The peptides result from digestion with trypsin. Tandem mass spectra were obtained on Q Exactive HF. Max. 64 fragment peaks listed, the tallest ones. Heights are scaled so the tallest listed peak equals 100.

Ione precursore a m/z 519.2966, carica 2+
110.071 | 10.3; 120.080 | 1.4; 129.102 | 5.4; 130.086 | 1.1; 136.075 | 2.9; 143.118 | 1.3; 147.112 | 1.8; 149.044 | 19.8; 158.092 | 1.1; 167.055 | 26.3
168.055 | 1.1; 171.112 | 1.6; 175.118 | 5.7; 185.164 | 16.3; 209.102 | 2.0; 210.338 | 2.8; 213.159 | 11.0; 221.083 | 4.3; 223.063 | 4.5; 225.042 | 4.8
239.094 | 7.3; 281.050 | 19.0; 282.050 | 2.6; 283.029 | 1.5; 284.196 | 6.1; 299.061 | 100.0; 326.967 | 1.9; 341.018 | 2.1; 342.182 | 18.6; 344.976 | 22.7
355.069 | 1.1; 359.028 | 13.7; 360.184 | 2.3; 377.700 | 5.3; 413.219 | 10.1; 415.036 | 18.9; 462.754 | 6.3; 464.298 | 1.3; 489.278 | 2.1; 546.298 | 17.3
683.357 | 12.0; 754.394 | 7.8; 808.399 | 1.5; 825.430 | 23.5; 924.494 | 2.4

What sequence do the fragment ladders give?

Precursor m/z 519.2966 at 2+ works out to 1036.579 Da neutral mass.

y ladder from the C-terminus, baseline water + proton = 19.018:
y1 175.118: +156.100 = R
y(n) 489.278: +314.160 = tentatively K + W, order unknown
y(n) 546.298: +57.020 = G
y(n) 683.357: +137.059 = H
y(n) 754.394: +71.037 = A
y(n) 825.430: +71.036 = A
y(n) 924.494: +99.064 = V
From: last y ion; to: whole peptide (MH+); difference: 113.09 = L/I

b series, N-terminal end first, starting from the mass of a proton (1.007):
b2 213.159: +212.152 = tentatively L/I + V, order unknown
b3 284.196: +71.037 = A

Combined: LVAAHG{314.160}R. These steps give only the mass of each gap. L stands for leucine or isoleucine, which have the same mass.

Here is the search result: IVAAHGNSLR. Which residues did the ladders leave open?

314.160: NSL, 314.159 by calculation
Total: 1036.578 Da calculated, 1036.579 Da from the precursor.

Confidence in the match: 99%
Peak labels:
* 175.118 = y1
* 489.278 = y4
* 546.298 = y5
* 683.357 = y6
* 342.182 = y6^2
* 754.394 = y7
* 377.700 = y7^2
* 825.430 = y8
* 413.219 = y8^2
* 924.494 = y9
* 462.754 = y9^2
* 213.159 = b2
* 284.196 = b3
* 158.092 = y1-NH3
* 808.399 = y8-NH3
* 185.164 = a2
* 110.071 = immonium H